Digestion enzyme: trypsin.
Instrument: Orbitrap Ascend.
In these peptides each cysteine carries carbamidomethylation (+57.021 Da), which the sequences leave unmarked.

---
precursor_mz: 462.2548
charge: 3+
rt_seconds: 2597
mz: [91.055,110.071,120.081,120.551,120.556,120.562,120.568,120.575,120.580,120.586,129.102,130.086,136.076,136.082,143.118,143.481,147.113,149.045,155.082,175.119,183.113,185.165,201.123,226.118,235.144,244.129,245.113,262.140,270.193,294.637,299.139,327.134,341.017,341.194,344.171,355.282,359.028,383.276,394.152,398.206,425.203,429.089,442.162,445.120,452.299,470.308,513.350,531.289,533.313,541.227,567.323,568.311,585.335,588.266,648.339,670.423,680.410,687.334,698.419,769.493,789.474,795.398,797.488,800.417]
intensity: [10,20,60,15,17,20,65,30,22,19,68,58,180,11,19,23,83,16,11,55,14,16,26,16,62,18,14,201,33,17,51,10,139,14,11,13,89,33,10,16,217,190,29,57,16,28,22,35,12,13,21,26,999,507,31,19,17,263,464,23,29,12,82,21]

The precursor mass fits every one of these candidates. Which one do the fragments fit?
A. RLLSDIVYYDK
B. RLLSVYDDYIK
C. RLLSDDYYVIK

A: RLLSDIVYYDK.

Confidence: very high
Fragment matches:
m/z 147.113: y1
m/z 262.140: y2
m/z 425.203: y3
m/z 588.266: y4
m/z 294.637: y4^2
m/z 687.334: y5
m/z 344.171: y5^2
m/z 800.417: y6
m/z 270.193: b2
m/z 383.276: b3
m/z 470.308: b4
m/z 585.335: b5
m/z 698.419: b6
m/z 797.488: b7
m/z 129.102: y1-H2O
m/z 130.086: y1-NH3
m/z 244.129: y2-H2O
m/z 245.113: y2-NH3
m/z 452.299: b4-H2O
m/z 567.323: b5-H2O
m/z 568.311: b5-NH3
m/z 680.410: b6-H2O
m/z 355.282: a3
m/z 670.423: a6
m/z 769.493: a7
m/z 183.113: int LS-H2O
m/z 201.123: int LS
m/z 299.139: int YY-CO
m/z 327.134: int YY
m/z 442.162: int YYD
m/z 541.227: int VYYD
m/z 136.076: imm(Y)